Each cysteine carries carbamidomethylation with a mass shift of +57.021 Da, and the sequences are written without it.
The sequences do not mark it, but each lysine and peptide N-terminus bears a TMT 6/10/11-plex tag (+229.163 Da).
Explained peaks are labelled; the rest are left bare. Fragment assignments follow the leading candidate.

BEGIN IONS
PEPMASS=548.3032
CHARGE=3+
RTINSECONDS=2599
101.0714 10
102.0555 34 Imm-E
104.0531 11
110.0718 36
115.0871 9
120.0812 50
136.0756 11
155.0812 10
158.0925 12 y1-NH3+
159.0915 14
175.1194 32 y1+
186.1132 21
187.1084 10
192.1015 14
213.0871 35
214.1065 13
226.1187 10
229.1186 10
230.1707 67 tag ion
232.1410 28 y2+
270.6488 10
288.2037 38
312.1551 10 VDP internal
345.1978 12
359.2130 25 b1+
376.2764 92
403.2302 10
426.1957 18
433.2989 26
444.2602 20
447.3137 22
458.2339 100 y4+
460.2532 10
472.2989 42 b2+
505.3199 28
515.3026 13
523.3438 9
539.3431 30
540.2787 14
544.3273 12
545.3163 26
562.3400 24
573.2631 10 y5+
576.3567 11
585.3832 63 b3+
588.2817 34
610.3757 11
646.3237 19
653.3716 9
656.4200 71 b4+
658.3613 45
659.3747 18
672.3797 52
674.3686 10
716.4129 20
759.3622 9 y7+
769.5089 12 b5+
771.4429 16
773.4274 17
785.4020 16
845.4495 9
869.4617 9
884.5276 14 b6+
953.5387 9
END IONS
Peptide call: ELLALDSVDPEGR (confident, 99%)
Modifications: only the fixed ones; Error: +6.1 ppm; Explained intensity: 35%; From protein: BAG family molecular chaperone regulator 3 (BAG3, O95817); Residues whose order the peaks leave open: S7-V8, P10-E11

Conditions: The sample was prepared from Homo sapiens. Experimental condition: run type: fraction series; material: synovial tissue; mixed groups: rheumatoid arthritis pools and osteoarthritis pools; extract: high pH reversed-phase peptide fraction. Digestion was done with trypsin. Instrument: Q Exactive; fragmentation: HCD.